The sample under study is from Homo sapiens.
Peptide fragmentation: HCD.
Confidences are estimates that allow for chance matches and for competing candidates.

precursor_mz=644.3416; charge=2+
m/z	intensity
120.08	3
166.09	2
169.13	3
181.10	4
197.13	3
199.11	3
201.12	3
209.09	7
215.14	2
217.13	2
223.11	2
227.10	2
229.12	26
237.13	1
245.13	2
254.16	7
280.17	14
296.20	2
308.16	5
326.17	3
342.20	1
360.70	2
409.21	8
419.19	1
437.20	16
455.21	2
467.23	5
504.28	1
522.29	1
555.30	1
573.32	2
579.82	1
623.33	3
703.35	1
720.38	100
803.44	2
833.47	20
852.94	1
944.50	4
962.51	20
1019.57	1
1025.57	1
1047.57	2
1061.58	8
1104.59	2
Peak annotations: 166.09 y1 +F; 223.11 y2 +G; 467.23 y4 +PF; 623.33 y5 +R; 720.38 y6 +P; 360.70 y6++; 833.47 y7 +I; 962.51 y8 +E; 1061.58 y9 +V; 579.82 y10++ +P; 227.10 b2 +EP; 326.17 b3 +V; 455.21 b4 +E; 703.35 y6-NH3; 944.50 y8-H2O; 209.09 b2-H2O; 308.16 b3-H2O; 437.20 b4-H2O; 803.44 b7-H2O; 1047.57 b9-H2O; 1104.59 b10-H2O; 199.11 a2; 169.13 int(PV-CO); 197.13 int(PV); 201.12 int(VE-CO); 217.13 int(PF-CO); 229.12 int(VE); 245.13 int(PF); 254.16 int(PR); 342.20 int(VEI); 555.30 int(PRPFG); 120.08 F immonium
Candidate peptides:
1. EPVEIPRPFGF [99%]
Modified residues: none | Precursor mass error: +2.1 ppm | Explained intensity: 86% | Precursor neutral mass: 1286.669 Da